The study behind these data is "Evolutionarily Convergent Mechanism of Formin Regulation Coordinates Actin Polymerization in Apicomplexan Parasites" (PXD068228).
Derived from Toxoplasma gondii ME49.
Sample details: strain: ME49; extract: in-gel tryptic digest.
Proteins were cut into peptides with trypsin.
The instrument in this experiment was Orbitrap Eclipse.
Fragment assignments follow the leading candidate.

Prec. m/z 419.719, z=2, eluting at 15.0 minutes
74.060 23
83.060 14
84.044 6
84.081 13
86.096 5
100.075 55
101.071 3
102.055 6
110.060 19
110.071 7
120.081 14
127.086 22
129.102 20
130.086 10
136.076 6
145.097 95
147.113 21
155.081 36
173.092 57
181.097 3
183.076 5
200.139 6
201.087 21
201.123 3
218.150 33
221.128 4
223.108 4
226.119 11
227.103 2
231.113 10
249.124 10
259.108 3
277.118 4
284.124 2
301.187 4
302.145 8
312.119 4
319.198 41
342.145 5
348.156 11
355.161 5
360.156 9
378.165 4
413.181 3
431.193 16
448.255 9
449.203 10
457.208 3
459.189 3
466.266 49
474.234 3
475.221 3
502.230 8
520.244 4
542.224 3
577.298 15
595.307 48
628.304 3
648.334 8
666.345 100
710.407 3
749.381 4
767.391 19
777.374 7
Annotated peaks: 147.113 is y1+ +K, 218.150 is y2+ +A, 319.198 is y3+ +T, 466.266 is y4+ +F, 595.307 is y5+ +E, 666.345 is y6+ +A, 767.391 is y7+ +T, 173.092 is b2+ +AT, 520.244 is b5+ +AEF, 129.102 is y1-H2O+, 130.086 is y1-NH3+, 200.139 is y2-H2O+, 201.123 is y2-NH3+, 301.187 is y3-H2O+, 448.255 is y4-H2O+, 577.298 is y5-H2O+, 648.334 is y6-H2O+, 749.381 is y7-H2O+, 155.081 is b2-H2O+, 226.119 is b3-H2O+, 355.161 is b4-H2O+, 502.230 is b5-H2O+, 145.097 is a2+, 183.076 is internal-AE-H2O, 201.087 is internal-AE, 221.128 is internal-FT-CO, 231.113 is internal-FT-H2O, 249.124 is internal-FT, 259.108 is internal-EF-H2O, 277.118 is internal-EF, 348.156 is internal-AEF, 360.156 is internal-EFT-H2O, 378.165 is internal-EFT, 449.203 is internal-TAEF, 74.060 is immonium T, 84.044 is immonium E-H2O, 84.081 is immonium K-NH3, 102.055 is immonium E, 120.081 is immonium F
Match: ATAEFTAK (prob. 99%)
Intensity explained: 78% | Backbone bonds with an ion: 7 of 7 | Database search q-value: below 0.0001 | Observed mass: 837.423 Da